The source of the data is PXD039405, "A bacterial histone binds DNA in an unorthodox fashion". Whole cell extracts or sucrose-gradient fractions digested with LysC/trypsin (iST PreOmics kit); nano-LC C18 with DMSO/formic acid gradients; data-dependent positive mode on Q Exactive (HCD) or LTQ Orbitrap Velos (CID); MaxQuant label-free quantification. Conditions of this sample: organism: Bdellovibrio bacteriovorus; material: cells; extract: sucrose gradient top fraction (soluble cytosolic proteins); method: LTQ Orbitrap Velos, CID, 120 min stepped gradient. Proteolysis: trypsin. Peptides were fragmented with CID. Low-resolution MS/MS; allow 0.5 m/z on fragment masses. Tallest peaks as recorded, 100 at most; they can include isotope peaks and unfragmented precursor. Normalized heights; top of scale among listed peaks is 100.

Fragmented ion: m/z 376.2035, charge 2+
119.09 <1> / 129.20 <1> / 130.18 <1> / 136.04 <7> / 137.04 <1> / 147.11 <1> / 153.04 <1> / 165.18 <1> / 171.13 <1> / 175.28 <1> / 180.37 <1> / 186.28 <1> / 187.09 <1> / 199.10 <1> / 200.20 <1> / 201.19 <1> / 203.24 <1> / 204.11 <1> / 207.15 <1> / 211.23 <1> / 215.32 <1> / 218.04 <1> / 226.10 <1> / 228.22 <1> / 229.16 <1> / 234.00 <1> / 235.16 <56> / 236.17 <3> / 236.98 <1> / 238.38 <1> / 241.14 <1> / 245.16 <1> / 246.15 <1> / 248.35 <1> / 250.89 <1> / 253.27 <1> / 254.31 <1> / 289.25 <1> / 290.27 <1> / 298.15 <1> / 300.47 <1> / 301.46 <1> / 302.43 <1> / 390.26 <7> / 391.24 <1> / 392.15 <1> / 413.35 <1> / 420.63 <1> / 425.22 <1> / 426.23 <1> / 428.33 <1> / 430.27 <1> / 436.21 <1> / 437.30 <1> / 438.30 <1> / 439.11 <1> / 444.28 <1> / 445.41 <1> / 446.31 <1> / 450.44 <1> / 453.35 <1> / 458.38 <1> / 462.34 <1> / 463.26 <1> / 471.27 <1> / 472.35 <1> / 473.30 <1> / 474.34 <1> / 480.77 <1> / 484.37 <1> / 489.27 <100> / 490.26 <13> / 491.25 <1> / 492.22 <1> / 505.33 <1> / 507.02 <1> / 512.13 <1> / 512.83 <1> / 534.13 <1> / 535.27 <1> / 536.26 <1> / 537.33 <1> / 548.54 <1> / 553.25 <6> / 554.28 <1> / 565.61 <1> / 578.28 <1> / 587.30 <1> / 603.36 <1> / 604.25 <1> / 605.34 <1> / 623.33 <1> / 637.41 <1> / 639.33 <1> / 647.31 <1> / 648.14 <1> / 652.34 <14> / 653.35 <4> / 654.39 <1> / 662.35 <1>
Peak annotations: 136.04 (Imm-Y) | 235.16 (a(2)) | 390.26 (y(4)) | 391.24 (y(4) isotope) | 489.27 (y(5)) | 490.26 (y(5) isotope) | 652.34 (y(6)) | 653.35 (y(6) isotope)
Top hit: VYVEGGK [confident]
Intensity explained: 88%
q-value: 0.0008
Residues the ladder does not order: E4-K7